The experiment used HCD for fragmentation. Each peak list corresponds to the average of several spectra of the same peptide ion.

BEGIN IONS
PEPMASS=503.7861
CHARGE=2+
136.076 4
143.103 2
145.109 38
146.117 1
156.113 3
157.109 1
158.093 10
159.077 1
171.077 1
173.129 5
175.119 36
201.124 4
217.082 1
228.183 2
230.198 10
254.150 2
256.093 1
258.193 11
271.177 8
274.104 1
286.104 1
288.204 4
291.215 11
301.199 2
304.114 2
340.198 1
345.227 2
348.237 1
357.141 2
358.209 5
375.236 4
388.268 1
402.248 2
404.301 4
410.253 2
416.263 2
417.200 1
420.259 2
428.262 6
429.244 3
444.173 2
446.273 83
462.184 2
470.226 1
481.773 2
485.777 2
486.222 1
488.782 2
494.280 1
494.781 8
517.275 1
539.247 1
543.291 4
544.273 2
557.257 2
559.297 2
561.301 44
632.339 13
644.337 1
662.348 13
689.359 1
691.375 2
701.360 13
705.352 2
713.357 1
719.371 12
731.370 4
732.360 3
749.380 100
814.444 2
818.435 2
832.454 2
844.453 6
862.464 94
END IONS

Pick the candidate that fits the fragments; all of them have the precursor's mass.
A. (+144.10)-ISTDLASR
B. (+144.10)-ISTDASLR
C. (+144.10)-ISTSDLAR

(+144.10)-ISTDASLR, choice B.

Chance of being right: 0.99
Explained peaks:
- whole tag, 145.109
- y1-H2O, 157.109
- y1-NH3, 158.093
- AS internal, 159.077
- SL-CO internal, 173.129
- y1, 175.119
- SL internal, 201.124
- TD internal, 217.082
- a1, 230.198
- DAS-H2O internal, 256.093
- b1, 258.193
- y2-NH3, 271.177
- DAS internal, 274.104
- STD-H2O internal, 286.104
- y2, 288.204
- STD internal, 304.114
- b2, 345.227
- y3-NH3, 358.209
- y3, 375.236
- b3-H2O, 428.262
- y4-NH3, 429.244
- b3, 446.273
- precursor-H2O(2+), 494.781
- b4-H2O, 543.291
- y5-NH3, 544.273
- b4, 561.301
- b5, 632.339
- y6-H2O, 644.337
- y6, 662.348
- a6, 691.375
- b6-H2O, 701.360
- b6, 719.371
- y7-H2O, 731.370
- y7-NH3, 732.360
- y7, 749.380
- b7-H2O, 814.444
- b7, 832.454